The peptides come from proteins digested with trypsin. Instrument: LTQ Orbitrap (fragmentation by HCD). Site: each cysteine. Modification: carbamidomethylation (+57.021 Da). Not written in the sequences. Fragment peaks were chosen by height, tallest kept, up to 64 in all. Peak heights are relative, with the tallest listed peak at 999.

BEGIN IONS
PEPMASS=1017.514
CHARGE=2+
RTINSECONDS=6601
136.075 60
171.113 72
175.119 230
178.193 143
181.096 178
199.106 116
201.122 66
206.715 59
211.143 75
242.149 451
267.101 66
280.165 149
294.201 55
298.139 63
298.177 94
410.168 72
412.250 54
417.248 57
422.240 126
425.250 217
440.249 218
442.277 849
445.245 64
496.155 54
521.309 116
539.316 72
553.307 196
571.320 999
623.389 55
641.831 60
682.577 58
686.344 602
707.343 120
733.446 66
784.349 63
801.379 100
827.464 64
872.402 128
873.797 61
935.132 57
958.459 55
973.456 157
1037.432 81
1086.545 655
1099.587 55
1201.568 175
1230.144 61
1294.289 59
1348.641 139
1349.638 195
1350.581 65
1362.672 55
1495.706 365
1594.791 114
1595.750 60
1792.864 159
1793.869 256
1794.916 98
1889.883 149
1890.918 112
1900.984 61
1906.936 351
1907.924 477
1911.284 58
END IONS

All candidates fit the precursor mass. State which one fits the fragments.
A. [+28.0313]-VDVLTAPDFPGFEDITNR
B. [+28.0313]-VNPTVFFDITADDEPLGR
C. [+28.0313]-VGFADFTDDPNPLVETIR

B, that is, [+28.0313]-VNPTVFFDITADDEPLGR.

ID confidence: 90%
Ions assigned: [(571.320, "y5"), (442.277, "y4"), (1086.545, "y10"), (686.344, "y6"), (1907.924, "y17 13C"), (242.149, "b2"), (1495.706, "y13"), (1906.936, "y17"), (1793.869, "y16 13C"), (175.119, "y1"), (440.249, "b4"), (425.250, "y4-NH3"), (553.307, "y5-H2O"), (1349.638, "y12 13C"), (181.096, "internal PT-H2O"), (1201.568, "y11"), (1792.864, "y16"), (973.456, "y9"), (280.165, "internal PTV-H2O"), (1889.883, "y17-NH3"), (1348.641, "y12"), (872.402, "y8"), (422.240, "b4-H2O"), (707.343, "internal PTVFFD"), (521.309, "b5-H2O"), (199.106, "internal PT"), (1594.791, "y14"), (801.379, "y7"), (298.177, "internal PTV"), (211.143, "internal PL"), (539.316, "b5"), (410.168, "internal FFD"), (171.113, "internal LG"), (201.122, "internal TV"), (445.245, "internal PTVF"), (784.349, "y7-NH3")]